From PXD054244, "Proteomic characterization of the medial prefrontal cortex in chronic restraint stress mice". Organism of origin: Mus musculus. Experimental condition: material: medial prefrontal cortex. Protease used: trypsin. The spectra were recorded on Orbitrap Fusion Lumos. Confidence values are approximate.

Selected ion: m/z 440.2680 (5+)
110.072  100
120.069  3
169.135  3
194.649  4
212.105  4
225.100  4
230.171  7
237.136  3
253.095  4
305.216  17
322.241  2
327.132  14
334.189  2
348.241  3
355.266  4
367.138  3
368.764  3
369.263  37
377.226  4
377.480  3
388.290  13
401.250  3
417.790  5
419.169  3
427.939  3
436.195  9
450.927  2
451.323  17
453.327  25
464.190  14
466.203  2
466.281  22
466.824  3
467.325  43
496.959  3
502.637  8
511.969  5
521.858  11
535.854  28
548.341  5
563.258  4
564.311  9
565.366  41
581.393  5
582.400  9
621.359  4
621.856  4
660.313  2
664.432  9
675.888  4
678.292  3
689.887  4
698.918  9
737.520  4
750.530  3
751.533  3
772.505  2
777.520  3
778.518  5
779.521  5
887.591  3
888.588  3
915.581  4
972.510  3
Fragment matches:
imm(H)	110.072
b3++	467.325
y2	565.366
b1++	369.263
b4++	535.854
b7+++	466.281
y1	451.323
tag ion	305.216
int. PND	327.132
int. HPND	464.190
b7++	698.918
y7++	564.311
y3	664.432
y2-NH3	548.341
b2++	417.790
b8+++	511.969
int. PNDHV	563.258
int. PN	212.105
int. DH-CO	225.100
b1	737.520
int. DH	253.095
b6+++	427.939
int. NDH	367.138
y4++	401.250
int. VH	237.136
int. NDHV	466.203
int. PVHPND	660.313
int. PVH	334.189
Proposed peptide: [+304.2071]-K[+304.2071]PVHPNDHVNK[+304.2071] (99%)
Molecular formula: C80[13C]21H164N22[15N]6O25 | Matched intensity: 69% | Protein: Fumarate hydratase, mitochondrial (Fh, P97807) | Protein positions: 170-180 | Taxon: Mus musculus | Precursor neutral mass: 2196.304 Da | Order taken from the database: P5-N6